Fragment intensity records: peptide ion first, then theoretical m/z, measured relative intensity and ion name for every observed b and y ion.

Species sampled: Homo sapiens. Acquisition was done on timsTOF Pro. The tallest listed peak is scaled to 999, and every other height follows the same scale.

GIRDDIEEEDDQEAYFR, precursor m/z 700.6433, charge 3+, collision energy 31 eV
322.19 241 y2
442.24 678 b4
485.25 394 y3
522.23 80 y8^2
556.29 394 y4
557.27 423 b5
670.35 306 b6
685.33 926 y5
799.39 561 b7
813.39 306 y6
928.42 510 y7
928.44 605 b8
1043.44 999 y8
1172.49 438 y9
1172.51 335 b10

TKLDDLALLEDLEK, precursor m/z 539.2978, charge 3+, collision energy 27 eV
276.16 332 y2
389.24 294 y3
458.26 248 b4
504.27 575 y4
573.29 227 b5
614.33 260 b11^2
633.31 898 y5
686.37 218 b6
746.39 336 y6
757.41 999 b7
859.48 231 y7
870.49 172 b8
930.51 130 y8

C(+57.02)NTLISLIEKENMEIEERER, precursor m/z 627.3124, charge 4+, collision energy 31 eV
275.08 546 b2
359.68 856 y5^2
376.13 769 b3
416.22 540 y6^2
460.26 341 y3
489.21 689 b4
546.26 614 y8^2
603.28 391 y9^2
667.80 602 y10^2
718.35 416 y5
731.85 490 y11^2
796.37 720 y12^2
831.43 453 y6
852.91 552 y13^2
909.46 465 y14^2
915.50 379 b8
952.97 999 y15^2
1009.51 341 y16^2
1044.54 130 b9
1066.06 565 y17^2
1116.58 124 y18^2
1172.63 56 b10
1205.56 285 y9

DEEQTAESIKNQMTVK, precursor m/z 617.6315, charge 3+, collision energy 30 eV
347.23 807 y3
374.12 338 b3
502.18 653 b4
524.79 815 y9^2
589.32 699 y10^2
603.23 538 b5
606.33 484 y5
624.83 638 y11^2
674.26 999 b6
675.36 715 y12^2
720.37 469 y6
739.39 353 y13^2
803.91 669 y14^2
848.47 469 y7
890.34 676 b8
961.55 676 y8

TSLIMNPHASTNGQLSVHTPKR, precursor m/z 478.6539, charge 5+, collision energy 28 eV
400.27 895 y3
469.28 999 y8^2
501.31 908 y4
638.37 545 y5
737.44 753 y6
824.47 986 y7
937.56 337 y8